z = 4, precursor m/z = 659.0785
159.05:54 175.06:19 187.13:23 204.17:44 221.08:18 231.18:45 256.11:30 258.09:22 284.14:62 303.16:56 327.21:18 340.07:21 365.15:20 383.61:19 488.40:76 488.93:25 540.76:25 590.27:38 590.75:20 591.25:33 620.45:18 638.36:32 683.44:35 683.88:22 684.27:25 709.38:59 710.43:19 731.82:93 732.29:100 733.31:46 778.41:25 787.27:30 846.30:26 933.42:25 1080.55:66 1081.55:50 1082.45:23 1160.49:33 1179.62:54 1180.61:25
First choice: VKHW[+15.9949]ITFNEPWVFSHAGYDVGK 0.70
Observed mass: 2632.285 Da
Peak labels:
159.05 54 imm(W)
175.06 19 ?
187.13 23 y2-NH3
204.17 44 y2
221.08 18 ?
231.18 45 ?
256.11 30 ?
258.09 22 ?
284.14 62 b4(2+)
303.16 56 y3
327.21 18 ?
340.07 21 ?
365.15 20 b3
383.61 19 ?
488.40 76 y13(3+)
488.93 25 ?
540.76 25 y10(2+)
590.27 38 y11(2+)
590.75 20 ?
591.25 33 ?
620.45 18 ?
638.36 32 y6
683.44 35 y12(2+)
683.88 22 ?
684.27 25 ?
709.38 59 y7
710.43 19 y7 iso1
731.82 93 ?
732.29 100 y13(2+)
733.31 46 ?
778.41 25 ?
787.27 30 ?
846.30 26 y8
933.42 25 y9
1080.55 66 y10
1081.55 50 y10 iso1
1082.45 23 ?
1160.49 33 ?
1179.62 54 y11
1180.61 25 y11 iso1

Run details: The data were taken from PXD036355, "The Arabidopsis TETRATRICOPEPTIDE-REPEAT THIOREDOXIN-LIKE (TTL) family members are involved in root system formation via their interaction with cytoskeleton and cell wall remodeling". This one is from Arabidopsis thaliana. The study examines how TTL3 and related TTL family members in Arabidopsis control lateral root formation, brassinosteroid response and cell wall properties. For proteomics, TTL3-GFP complexes were immunoprecipitated from seedlings and compared with free GFP controls to identify interacting proteins. Recorded for this sample: material: seedlings (2-week-old); extract: anti-GFP immunoprecipitate. enzyme=trypsin. The peptides were measured on Orbitrap Fusion. Low-resolution MS/MS; allow 0.5 m/z on fragment masses.